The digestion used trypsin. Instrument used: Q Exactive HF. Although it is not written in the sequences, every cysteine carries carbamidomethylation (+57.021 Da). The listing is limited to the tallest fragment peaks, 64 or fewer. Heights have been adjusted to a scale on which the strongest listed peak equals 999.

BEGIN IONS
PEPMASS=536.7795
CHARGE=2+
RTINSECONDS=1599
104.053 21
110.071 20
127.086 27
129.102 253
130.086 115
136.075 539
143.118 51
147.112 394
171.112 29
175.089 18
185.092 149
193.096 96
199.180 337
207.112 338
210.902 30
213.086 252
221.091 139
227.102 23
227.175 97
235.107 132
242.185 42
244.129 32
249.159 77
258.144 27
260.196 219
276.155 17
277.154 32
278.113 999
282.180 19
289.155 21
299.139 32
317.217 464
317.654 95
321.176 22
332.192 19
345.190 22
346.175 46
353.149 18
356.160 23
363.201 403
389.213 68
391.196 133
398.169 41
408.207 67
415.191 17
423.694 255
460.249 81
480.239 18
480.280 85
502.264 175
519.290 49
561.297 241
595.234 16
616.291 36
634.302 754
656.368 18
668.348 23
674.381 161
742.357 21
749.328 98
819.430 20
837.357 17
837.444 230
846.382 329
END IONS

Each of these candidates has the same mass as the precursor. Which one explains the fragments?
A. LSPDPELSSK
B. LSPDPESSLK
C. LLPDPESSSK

Candidate C, LLPDPESSSK. How many b and y ions does each candidate match? 3 for A, 3 for B and 10 for C.

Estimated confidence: 99%
Explained peaks:
ion	m/z
y1-H2O	129.102
y1-NH3	130.086
y1	147.112
a2	199.180
b2	227.175
y6^2	317.654
y3	321.176
y4	408.207
y8^2	423.694
y9^2	480.239
y6-H2O	616.291
y6	634.302
y7	749.328
y8	846.382